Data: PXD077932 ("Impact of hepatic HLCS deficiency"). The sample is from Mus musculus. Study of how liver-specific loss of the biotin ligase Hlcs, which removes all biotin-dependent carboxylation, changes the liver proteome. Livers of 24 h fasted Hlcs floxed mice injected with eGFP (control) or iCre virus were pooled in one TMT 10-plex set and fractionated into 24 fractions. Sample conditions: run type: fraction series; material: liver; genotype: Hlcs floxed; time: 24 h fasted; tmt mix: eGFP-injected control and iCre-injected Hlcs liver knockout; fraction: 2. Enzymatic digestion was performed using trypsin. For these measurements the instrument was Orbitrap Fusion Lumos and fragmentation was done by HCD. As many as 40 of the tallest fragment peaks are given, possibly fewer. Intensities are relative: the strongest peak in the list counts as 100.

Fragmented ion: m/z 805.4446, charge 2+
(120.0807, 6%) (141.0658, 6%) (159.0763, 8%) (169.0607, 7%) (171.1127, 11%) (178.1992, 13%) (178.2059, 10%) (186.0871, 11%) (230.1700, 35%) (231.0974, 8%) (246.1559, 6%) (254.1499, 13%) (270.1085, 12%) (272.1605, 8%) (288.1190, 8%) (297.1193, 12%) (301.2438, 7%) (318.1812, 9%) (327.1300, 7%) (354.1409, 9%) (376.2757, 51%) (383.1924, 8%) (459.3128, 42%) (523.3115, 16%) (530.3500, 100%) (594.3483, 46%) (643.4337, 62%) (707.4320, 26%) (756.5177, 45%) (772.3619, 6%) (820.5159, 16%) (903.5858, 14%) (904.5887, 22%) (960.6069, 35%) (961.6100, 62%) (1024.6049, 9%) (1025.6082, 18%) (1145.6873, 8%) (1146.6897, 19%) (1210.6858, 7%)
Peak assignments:
y1	376.2757
y2	523.3115
y3	594.3483
y4	707.4320
y5	820.5159
y7	1024.6049
b2	171.1127
b3	272.1605
y2-CH4SO	459.3128
y3-CH4SO	530.3500
y4-CH4SO	643.4337
y5-CH4SO	756.5177
y6-CH4SO	903.5858
y7-CH4SO	960.6069
y9-CH4SO	1145.6873
b3-H2O	254.1499
b4-H2O	383.1924
b8-H2O	772.3619
int(GTE-H2O)	270.1085
int(GTE)	288.1190
int(GFL)	318.1812
Imm-F	120.0807
intact tag	230.1700
Top hit: IGTEGQGFLIAM[Oxidation]K[TMT6plex] (0.99)
Formula: C69[13C]4H121N16[15N]O21S
Precursor error: -0.1 ppm
Share of listed intensity explained: 72%
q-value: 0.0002